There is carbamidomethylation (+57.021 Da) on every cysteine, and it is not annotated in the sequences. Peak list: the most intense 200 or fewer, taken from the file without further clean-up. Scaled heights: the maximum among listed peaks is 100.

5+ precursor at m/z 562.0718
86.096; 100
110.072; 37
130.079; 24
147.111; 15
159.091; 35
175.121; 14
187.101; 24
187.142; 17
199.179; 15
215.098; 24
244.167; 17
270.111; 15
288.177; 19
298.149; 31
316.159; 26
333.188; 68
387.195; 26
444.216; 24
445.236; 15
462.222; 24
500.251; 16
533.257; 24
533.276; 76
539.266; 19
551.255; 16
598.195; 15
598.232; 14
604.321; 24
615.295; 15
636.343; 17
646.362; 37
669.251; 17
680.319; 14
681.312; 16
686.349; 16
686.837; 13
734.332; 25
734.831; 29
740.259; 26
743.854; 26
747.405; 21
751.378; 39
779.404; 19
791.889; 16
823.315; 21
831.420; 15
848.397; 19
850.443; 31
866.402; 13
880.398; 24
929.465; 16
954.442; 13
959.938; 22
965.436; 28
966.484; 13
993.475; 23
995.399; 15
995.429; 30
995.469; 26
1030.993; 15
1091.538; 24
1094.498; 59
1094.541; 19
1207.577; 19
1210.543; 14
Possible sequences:
* VDTVNHLADELINSGHSDAATIAEWK, 99%
Formula: C121H188N34O43 | Calculated mass: 2805.3570 Da | Precursor error: -12.2 ppm | Explained intensity: 46% | Backbone bonds with an ion: 14 of 25 | Taxon: Homo sapiens
Matched peaks: 86.096 [imm(L/I)], 110.072 [imm(H)], 147.111 [y(1)], 159.091 [imm(W)], 215.098 [b(2)], 316.159 [y(2)-NH3], 333.188 [y(2)], 444.216 [y(3)-H2O], 445.236 [y(8)++], 500.251 [internal IAEW], 533.276 [y(4)], 646.362 [y(5)], 686.837 [y(13)++], 734.831 [y(14)-H2O++], 743.854 [y(14)++], 747.405 [y(6)], 779.404 [b(7)], 791.889 [y(15)-NH3++], 850.443 [b(8)], 1091.538 [y(10)], 1094.498 [b(10)], 1207.577 [b(11)]

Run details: The sample was taken from Homo sapiens. Experimental condition: strain: 201B7 induced pluripotent stem cell line (passage 32); material: cell lysate tryptic digest. The digesting enzyme was trypsin. Measured on TripleTOF 5600.